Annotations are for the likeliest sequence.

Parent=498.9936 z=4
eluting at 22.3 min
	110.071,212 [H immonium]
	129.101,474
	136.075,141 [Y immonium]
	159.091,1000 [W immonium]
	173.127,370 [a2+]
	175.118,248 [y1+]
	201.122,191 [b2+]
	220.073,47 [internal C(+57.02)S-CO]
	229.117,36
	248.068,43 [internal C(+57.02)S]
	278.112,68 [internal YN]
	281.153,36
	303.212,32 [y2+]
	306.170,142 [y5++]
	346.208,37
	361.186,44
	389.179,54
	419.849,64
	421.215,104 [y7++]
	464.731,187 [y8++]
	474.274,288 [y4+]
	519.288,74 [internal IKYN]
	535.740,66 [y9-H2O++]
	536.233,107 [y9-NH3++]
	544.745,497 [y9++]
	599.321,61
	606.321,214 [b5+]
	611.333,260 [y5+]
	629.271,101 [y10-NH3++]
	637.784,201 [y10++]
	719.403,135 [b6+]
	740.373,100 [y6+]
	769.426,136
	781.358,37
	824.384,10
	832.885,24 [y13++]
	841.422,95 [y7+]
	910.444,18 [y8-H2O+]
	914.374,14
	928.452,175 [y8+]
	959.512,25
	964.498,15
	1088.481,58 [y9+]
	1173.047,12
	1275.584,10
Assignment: SIKYNIWC(+57.02)STEHGNKR
Est. probability: 99%
Formula: C86H133N27O26S | Calculated monoisotopic mass: 1991.9636 Da | Error: -9.2 ppm | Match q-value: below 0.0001 | Taxon: Homo sapiens

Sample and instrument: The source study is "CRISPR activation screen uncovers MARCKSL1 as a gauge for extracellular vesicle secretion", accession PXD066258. Species sampled: Homo sapiens. The study asks how cells balance plasma membrane budding and late endosome fusion in extracellular vesicle release, following up a CRISPRa screen that identified MARCKSL1 as a regulator of CD63 surface display. These runs are gel bands from TurboID proximity biotinylation pull-downs used to find MARCKSL1 interaction partners in human cells. TurboID streptavidin pull-down gel bands; reduction, alkylation, in-gel trypsin digestion. Cleaved with trypsin. Fragmented by HCD.